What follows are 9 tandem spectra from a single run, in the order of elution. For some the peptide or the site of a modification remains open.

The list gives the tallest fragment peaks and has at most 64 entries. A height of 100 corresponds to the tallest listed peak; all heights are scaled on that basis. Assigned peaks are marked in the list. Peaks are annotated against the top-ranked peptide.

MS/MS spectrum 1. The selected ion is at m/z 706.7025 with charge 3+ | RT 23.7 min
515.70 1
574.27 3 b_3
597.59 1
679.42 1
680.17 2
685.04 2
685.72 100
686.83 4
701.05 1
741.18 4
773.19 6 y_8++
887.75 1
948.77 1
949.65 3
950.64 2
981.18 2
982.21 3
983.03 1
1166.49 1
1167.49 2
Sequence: (+229.16)-DNDK(+229.16)VYSC(+125.05)SM(+15.99)K(+229.16) - 0.90
Bonds covered: 1 of 10 | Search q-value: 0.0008 | From protein: Leucine-rich PPR motif-containing protein, mitochondrial (Lrpprc, Q6PB66) | Residues whose order the peaks leave open: D1-D3, K4-K11

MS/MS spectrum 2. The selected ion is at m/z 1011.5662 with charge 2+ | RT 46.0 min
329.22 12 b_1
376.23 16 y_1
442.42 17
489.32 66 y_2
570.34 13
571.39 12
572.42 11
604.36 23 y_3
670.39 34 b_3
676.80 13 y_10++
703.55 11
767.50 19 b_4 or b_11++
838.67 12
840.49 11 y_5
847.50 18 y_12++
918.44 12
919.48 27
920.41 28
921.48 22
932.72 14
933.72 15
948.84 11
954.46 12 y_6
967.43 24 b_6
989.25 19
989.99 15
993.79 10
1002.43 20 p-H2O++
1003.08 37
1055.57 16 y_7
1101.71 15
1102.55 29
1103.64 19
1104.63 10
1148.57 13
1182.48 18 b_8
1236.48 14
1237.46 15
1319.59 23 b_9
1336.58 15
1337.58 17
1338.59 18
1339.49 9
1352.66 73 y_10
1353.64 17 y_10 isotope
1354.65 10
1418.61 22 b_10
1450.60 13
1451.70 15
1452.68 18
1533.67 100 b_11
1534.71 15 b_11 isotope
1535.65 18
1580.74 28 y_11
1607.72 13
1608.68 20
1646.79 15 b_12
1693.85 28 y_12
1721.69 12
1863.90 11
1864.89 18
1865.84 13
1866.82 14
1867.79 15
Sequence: (+229.16)-VLC(+125.05)PAETNHVDIK(+229.16) - 0.99
Bonds covered: 10 of 12 | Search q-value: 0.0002 | From protein: von Willebrand factor A domain-containing protein 8 (Vwa8, Q8CC88) | Residues whose order the peaks leave open: P4-E6

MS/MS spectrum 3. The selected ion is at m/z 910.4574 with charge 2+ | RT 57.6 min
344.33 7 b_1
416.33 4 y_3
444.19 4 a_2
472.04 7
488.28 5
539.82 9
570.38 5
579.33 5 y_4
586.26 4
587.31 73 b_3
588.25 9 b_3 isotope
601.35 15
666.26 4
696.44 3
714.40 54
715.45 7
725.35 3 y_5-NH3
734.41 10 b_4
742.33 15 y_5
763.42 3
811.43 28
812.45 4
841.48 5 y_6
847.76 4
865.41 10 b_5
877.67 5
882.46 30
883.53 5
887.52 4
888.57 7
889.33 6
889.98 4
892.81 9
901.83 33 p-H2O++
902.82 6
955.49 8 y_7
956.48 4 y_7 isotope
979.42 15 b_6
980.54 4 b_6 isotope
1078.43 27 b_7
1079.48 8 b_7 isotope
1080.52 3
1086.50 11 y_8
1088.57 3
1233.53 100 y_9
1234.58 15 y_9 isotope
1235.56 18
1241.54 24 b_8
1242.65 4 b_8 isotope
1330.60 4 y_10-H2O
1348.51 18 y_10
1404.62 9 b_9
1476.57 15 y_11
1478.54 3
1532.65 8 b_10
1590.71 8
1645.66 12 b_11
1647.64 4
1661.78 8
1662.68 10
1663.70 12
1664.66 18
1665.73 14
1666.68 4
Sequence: (+229.16)-NQDFMNVYYQIR - 0.99
Bonds covered: 11 of 11 | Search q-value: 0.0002 | Residues whose order the peaks leave open: none

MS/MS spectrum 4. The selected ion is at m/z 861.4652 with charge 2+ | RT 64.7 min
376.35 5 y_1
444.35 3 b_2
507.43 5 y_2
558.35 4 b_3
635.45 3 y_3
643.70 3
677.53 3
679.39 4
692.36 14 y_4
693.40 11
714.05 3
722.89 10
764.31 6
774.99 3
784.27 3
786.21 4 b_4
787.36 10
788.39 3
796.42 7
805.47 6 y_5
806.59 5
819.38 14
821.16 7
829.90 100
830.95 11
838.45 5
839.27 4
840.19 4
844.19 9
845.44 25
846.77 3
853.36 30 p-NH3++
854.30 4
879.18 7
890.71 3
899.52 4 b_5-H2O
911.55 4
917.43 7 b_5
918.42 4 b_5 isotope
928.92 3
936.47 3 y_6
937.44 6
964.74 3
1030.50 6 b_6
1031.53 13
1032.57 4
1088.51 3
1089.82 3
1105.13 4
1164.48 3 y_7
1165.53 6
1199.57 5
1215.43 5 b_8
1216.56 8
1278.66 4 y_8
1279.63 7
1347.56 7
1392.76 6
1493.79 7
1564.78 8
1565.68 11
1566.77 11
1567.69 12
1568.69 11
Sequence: (+229.16)-TLNC(+125.05)MIGQMK(+229.16) - 0.99
Bonds covered: 8 of 9 | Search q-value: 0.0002 | From protein: Exocyst complex component 5 (Exoc5, Q3TPX4) | Residues whose order the peaks leave open: T1-L2

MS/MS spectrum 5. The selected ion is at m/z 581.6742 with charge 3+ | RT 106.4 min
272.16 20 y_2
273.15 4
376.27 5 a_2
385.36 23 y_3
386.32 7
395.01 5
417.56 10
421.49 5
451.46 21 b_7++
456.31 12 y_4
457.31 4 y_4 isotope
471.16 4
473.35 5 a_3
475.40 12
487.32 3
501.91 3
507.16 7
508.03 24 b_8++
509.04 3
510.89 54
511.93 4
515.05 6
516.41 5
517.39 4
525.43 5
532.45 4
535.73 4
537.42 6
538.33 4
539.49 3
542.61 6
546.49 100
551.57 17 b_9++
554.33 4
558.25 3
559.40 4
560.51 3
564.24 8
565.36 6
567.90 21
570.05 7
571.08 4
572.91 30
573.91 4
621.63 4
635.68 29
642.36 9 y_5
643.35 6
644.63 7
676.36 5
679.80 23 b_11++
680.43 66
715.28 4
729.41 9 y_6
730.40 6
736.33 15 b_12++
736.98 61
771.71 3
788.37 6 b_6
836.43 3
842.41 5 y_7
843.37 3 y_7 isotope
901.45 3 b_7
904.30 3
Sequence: (+229.16)-SSPSSLILSWAIPR - 0.45; or (+229.16)-SSPSSLILSWALPR - 0.45
I/L variants: identical fragment masses.

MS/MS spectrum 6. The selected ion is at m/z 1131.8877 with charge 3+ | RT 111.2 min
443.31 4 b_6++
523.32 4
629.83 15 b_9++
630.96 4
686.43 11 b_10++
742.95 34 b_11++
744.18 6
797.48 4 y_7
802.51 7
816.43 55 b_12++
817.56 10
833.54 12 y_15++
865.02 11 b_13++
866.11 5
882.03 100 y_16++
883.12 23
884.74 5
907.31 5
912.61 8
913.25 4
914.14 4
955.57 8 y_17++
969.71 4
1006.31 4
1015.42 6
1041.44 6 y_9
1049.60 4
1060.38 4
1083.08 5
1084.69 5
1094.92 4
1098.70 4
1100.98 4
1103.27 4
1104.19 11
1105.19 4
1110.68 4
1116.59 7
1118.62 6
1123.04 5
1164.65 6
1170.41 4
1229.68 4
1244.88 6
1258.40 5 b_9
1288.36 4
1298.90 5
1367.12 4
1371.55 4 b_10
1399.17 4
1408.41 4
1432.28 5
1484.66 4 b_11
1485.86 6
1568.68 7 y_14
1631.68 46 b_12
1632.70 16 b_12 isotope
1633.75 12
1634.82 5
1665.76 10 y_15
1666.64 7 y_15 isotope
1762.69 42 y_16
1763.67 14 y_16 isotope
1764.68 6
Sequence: (+229.16)-RTPADDEEDILFPPPTLTDEDFSPFGSR - 0.90
Bonds covered: 9 of 27 | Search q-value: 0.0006 | From protein: WASH complex subunit 2 (Washc2, Q6PGL7) | Residues whose order the peaks leave open: R1-D6, E7-D9, P15-D19, E20-D21, F22-R28

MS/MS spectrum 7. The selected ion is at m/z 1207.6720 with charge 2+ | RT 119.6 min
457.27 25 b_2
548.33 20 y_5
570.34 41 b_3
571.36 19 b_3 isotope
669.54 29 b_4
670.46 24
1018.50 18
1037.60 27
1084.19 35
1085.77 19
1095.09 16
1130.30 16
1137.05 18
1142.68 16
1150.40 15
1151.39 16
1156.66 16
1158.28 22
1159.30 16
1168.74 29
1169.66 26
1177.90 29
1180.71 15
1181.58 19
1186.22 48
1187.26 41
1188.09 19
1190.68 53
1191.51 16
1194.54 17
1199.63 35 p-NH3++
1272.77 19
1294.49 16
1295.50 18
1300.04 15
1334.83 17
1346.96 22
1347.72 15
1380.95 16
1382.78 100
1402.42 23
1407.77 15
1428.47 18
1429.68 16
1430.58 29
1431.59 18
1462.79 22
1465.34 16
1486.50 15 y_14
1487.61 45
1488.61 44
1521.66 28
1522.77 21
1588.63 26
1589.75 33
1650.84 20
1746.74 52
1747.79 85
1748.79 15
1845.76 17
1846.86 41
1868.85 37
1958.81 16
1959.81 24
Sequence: (+229.16)-NILVGTTGPIMAQLLDSNTAR - 0.90
Bonds covered: 5 of 20 | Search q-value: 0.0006 | From protein: Ubiquitin-associated protein 1 (Ubap1, Q8BH48) | Residues whose order the peaks leave open: N1-I2, G5-T7, G8-D16, S17-R21

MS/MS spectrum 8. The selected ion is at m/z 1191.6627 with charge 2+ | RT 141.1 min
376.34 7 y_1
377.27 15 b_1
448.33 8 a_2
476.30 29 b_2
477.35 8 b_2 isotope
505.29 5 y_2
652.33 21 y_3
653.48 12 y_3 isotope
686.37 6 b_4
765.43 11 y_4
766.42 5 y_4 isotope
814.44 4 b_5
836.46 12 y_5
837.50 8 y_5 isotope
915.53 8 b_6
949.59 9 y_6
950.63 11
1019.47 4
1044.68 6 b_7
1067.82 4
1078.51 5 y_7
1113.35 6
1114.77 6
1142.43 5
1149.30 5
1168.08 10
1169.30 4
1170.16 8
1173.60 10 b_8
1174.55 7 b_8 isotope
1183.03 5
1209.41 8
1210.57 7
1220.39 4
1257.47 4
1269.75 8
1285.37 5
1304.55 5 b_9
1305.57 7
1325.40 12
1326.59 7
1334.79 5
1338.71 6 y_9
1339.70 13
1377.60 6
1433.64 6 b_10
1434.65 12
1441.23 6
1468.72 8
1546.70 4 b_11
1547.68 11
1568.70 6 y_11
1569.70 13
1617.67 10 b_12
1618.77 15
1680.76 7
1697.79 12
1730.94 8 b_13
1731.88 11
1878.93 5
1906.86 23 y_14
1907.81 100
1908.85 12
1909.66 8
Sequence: (+229.16)-FVPIQTEEMELAIFEK(+229.16) - 0.99
Bonds covered: 14 of 15 | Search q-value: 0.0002 | From protein: Band 4.1-like protein 5 (Epb41l5, Q8BGS1) | Residues whose order the peaks leave open: P3-I4

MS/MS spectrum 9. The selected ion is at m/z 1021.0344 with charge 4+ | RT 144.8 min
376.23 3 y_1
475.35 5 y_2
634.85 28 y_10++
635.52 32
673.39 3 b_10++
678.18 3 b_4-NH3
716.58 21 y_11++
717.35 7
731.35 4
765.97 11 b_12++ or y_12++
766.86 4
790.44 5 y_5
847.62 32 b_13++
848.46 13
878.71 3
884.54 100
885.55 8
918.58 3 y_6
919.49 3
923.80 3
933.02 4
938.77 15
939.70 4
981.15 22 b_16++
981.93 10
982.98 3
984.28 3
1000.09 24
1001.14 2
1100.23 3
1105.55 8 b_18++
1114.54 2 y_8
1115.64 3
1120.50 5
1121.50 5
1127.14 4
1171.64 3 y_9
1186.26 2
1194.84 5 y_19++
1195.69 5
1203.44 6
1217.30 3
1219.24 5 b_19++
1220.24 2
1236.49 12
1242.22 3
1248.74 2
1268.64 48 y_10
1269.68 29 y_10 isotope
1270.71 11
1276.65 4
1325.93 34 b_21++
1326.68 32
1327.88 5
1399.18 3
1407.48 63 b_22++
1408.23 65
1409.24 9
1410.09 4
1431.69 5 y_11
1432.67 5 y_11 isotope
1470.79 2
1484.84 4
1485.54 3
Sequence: (+229.16)-GFFNALHSELGQYPGITFC(+125.05)NVYPGPVQSDIVK(+229.16) - 0.90
Bonds covered: 13 of 31 | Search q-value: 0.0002 | From protein: Dehydrogenase/reductase SDR family member 7 (Dhrs7, Q9CXR1) | Residues whose order the peaks leave open: G1-L10, G11-Y13, P14-I16, T17-F18, N20-V21, P25-V26, S28-I30

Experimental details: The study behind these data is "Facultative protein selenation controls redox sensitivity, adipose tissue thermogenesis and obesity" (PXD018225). Species: Mus musculus. Proteolysis was carried out with trypsin. Precursors were fragmented using CID; instrument: LTQ Orbitrap Velos. Expect fragment mass errors of up to 0.5 m/z.